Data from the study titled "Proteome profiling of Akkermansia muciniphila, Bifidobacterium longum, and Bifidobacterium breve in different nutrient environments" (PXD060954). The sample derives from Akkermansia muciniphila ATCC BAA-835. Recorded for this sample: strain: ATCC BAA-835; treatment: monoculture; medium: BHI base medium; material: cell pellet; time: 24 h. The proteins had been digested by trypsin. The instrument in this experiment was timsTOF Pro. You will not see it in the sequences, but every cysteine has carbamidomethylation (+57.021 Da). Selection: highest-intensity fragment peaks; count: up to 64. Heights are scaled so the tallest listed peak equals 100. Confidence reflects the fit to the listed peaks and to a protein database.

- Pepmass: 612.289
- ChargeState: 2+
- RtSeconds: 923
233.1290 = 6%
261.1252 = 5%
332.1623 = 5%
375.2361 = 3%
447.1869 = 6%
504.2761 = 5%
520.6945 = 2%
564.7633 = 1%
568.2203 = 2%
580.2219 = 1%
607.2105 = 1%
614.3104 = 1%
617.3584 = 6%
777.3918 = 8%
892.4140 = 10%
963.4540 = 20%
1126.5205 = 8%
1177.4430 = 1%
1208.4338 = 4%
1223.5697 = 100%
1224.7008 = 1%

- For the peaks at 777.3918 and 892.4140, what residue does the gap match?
  The step is 115.0222; aspartate (D) has residue mass 115.0269 and matches it.

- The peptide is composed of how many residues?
  10 residues.

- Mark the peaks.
  a_2 233.1290, b_2 261.1252, b_3 332.1623, y_3 375.2361, b_4 447.1869, y_4 504.2761, b_5 607.2105, y_5 617.3584, y_6 777.3918, y_7 892.4140, y_8 963.4540, y_9 1126.5205, precursor 1223.5697

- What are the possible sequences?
  PYADCIETVR (99%)